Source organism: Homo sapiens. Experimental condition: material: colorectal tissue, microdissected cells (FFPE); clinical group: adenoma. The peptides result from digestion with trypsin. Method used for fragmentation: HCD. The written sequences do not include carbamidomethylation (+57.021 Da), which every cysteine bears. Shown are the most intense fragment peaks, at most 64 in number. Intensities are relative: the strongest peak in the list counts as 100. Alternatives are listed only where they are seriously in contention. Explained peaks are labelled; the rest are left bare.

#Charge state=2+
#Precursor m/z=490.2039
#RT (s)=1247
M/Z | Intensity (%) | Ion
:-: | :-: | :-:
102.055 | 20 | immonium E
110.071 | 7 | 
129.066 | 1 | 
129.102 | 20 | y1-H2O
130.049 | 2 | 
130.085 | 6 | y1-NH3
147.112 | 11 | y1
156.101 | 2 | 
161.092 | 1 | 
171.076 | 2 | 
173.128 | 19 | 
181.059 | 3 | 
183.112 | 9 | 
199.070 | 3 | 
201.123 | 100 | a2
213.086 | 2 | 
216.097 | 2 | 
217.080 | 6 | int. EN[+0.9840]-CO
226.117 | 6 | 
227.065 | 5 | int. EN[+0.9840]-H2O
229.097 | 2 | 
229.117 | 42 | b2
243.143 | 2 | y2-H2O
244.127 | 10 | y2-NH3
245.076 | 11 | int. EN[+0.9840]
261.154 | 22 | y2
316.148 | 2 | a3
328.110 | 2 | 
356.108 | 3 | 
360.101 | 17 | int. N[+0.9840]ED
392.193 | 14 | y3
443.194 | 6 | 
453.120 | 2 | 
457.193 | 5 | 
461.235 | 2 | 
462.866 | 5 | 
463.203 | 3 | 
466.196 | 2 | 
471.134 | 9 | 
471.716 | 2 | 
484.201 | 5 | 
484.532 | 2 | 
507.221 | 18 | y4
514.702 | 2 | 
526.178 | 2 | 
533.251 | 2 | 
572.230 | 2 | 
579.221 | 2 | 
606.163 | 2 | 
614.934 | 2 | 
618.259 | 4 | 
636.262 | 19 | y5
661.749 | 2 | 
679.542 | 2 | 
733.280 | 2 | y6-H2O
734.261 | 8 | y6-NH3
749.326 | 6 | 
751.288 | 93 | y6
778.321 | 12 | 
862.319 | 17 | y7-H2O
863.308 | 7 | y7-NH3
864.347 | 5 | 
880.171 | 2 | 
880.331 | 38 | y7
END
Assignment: VEN[+0.9840]EDMNK
Reliability: very high, 99%
Other contenders: none in contention
Mods: deamidation on N3 | Molecular formula: C38H62N10O18S | Calculated monoisotopic mass: 978.3964 Da | Precursor mass error: -3.2 ppm | Species: Homo sapiens | Precursor neutral mass: 978.393 Da | Order not shown by the fragments: none